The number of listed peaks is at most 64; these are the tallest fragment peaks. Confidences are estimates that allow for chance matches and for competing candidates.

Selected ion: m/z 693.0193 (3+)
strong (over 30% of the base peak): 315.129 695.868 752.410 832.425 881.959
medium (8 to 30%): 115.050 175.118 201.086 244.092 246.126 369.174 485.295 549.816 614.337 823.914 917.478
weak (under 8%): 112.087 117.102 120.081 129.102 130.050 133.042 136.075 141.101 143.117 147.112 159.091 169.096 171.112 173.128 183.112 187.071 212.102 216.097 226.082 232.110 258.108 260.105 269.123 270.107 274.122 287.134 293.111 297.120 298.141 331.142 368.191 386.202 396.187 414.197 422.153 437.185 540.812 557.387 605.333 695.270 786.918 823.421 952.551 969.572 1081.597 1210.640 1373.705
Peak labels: 175.12 y1; 557.39 y4; 485.30 y8^2; 549.82 y9^2; 614.34 y10^2; 695.87 y11^2; 752.41 y12^2; 832.43 y13^2; 881.96 y14^2; 917.48 y15^2; 115.05 b2; 244.09 b3; 315.13 b4; 414.20 b5; 952.55 y8-NH3; 1081.60 y9-NH3; 540.81 y9-H2O^2; 1210.64 y10-NH3; 605.33 y10-H2O^2; 1373.71 y11-NH3; 823.42 y13-H2O^2; 823.91 y13-NH3^2; 226.08 b3-H2O; 297.12 b4-H2O; 396.19 b5-H2O; 216.10 a3; 287.13 a4; 386.20 a5; 143.12 internal AV-CO; 171.11 internal AV; 187.07 internal GE; 201.09 internal EA; 232.11 internal VC[+57.0215]-CO; 246.13 internal C[+57.0215]L-CO; 258.11 internal GEA; 260.11 internal VC[+57.0215]; 274.12 internal C[+57.0215]L; 293.11 internal YE; 331.14 internal AVC[+57.0215]; 422.15 internal YEE; 437.19 internal C[+57.0215]LY; 112.09 Imm-R-NH3; 133.04 Imm-C(cam); 136.08 Imm-Y
First choice: GGEAVC[+57.0215]LYEEPVSELLRR [99%]
Modifications: carbamidomethylation on C6 | Chemical formula: C89H145N25O30S | Matched intensity: 88% | Taxon: Homo sapiens | Precursor neutral mass: 2076.036 Da | Order not shown by the fragments: P11-E14, L15-R17

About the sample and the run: The analysed material came from Homo sapiens. Fragmentation used: HCD.